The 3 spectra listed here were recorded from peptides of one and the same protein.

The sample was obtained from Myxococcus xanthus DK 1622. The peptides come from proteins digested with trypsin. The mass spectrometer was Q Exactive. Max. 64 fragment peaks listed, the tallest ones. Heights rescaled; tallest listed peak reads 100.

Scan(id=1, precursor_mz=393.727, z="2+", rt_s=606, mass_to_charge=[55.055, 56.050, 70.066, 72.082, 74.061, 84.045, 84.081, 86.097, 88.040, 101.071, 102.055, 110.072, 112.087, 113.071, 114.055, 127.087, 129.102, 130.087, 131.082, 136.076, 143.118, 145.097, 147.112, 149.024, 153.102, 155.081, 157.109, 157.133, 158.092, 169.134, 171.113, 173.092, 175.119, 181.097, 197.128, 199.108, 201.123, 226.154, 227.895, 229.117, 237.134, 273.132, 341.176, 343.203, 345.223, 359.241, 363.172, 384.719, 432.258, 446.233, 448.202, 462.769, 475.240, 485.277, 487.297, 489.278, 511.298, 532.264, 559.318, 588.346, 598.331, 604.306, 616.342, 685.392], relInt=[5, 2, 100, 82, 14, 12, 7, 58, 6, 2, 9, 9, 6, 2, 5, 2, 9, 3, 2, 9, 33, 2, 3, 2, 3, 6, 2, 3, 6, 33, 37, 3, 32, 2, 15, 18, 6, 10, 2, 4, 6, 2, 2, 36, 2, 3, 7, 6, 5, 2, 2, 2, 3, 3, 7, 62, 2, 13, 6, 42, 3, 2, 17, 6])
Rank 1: TPVGSGIR
Posterior probability: 99%
Alternatives: none close
Fragment matches:
Imm-P: 70.066
Imm-V: 72.082
a(1): 74.061
Imm-L/I: 86.097
Imm-R-NH3: 112.087
y(1)-H2O: 157.109
y(1)-NH3: 158.092
internal-PV-CO: 169.134
a(2): 171.113
y(1): 175.119
b(2)-H2O: 181.097
internal-PV: 197.128
b(2): 199.108
y(7) 2+: 343.203
y(3): 345.223
p-H2O 2+: 384.719
y(4): 432.258
y(5): 489.278
y(6): 588.346
y(7): 685.392

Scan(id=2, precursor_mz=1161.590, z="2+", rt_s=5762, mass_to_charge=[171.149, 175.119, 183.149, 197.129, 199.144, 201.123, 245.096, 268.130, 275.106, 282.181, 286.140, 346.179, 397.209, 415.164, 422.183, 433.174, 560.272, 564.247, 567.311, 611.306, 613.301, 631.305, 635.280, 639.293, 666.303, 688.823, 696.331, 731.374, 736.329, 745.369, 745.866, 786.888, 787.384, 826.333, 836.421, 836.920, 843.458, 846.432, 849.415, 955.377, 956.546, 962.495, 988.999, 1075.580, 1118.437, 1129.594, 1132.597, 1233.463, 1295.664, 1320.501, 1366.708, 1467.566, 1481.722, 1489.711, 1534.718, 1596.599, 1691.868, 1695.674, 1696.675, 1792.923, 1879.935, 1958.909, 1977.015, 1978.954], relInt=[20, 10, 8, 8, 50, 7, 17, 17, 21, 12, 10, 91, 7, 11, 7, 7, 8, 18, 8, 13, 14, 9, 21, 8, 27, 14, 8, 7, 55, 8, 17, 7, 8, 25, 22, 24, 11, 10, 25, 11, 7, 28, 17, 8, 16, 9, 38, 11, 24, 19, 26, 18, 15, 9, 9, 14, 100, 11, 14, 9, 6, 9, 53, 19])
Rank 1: VVM(+15.99)PSTPLDAYGLLITAC(+57.02)QEK
Posterior probability: 99%
Alternatives: none close
Fragment matches:
a(2): 171.149
b(2): 199.144
internal-M(+15.99)P: 245.096
internal-PST-H2O: 268.130
b(3)-CH4SO: 282.181
internal-PST: 286.140
b(3): 346.179
internal-PLDA: 397.209
internal-M(+15.99)PST: 433.174
internal-PLDAY: 560.272
y(4): 564.247
b(6)-CH4SO: 567.311
internal-PSTPLD: 611.306
b(6)-H2O: 613.301
b(6): 631.305
y(5): 635.280
y(6): 736.329
y(15) 2+: 846.432
y(7): 849.415
y(8): 962.495
y(18) 2+: 988.999
y(9): 1075.580
p-CH4SO 2+: 1129.594
y(10): 1132.597
y(11): 1295.664
y(12): 1366.708
y(13): 1481.722
y(15): 1691.868
y(16): 1792.923
y(17): 1879.935
y(18): 1977.015

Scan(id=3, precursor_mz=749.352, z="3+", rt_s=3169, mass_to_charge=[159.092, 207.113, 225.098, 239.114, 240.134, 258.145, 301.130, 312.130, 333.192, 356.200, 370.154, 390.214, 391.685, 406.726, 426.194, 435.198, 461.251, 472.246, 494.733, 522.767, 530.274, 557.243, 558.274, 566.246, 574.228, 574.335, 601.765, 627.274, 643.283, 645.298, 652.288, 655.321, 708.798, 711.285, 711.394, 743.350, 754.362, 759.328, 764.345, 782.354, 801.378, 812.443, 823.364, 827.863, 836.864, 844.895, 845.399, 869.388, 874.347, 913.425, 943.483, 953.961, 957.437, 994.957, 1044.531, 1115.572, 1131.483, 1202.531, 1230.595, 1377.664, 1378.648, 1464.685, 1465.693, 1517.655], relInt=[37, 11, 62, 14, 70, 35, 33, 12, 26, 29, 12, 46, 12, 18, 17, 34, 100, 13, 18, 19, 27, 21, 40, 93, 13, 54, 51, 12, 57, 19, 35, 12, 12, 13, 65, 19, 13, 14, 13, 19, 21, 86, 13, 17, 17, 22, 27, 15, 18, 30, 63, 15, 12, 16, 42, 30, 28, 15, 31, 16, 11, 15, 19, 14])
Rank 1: GSIYHSHSFDATMTHIAGWK
Posterior probability: 99%
Alternatives: none close
Fragment matches:
Imm-W: 159.092
internal-HS: 225.098
internal-TH: 239.114
b(3)-H2O: 240.134
b(3): 258.145
internal-YH: 301.130
internal-SHS: 312.130
y(2): 333.192
y(6) 2+: 356.200
internal-MTH: 370.154
y(3): 390.214
b(7) 2+: 391.685
y(7) 2+: 406.726
b(8)-H2O 2+: 426.194
b(8) 2+: 435.198
y(4): 461.251
y(8) 2+: 472.246
y(9) 2+: 522.767
b(10)-H2O 2+: 557.243
b(10) 2+: 566.246
y(5): 574.335
b(11) 2+: 601.765
b(12)-H2O 2+: 643.283
b(6): 645.298
b(12) 2+: 652.288
b(13)-H2O 2+: 708.798
y(6): 711.394
p-H2O 3+: 743.350
a(7): 754.362
b(14)-H2O 2+: 759.328
b(7)-H2O: 764.345
b(7): 782.354
y(14) 2+: 801.378
y(7): 812.443
b(15)-H2O 2+: 827.863
b(15) 2+: 836.864
y(15) 2+: 844.895
y(15) 2+ iso1: 845.399
b(8): 869.388
y(16) 2+: 913.425
y(8): 943.483
b(18) 2+: 957.437
y(17) 2+: 994.957
y(9): 1044.531
y(10): 1115.572
b(10): 1131.483
b(11): 1202.531
y(11): 1230.595
y(12): 1377.664
y(13): 1464.685
y(13) iso1: 1465.693
b(14)-H2O: 1517.655

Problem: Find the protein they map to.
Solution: 2-oxoisovalerate dehydrogenase complex, E1 component, beta subunit (MXAN_4565, Q1D3P0).

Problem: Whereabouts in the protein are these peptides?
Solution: TPVGSGIR (109-116), GSIYHSHSFDATMTHIAGWK (117-136), VVMPSTPLDAYGLLITACQEK (137-157).

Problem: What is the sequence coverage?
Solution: Covered: 49 of 352 residues = 14%.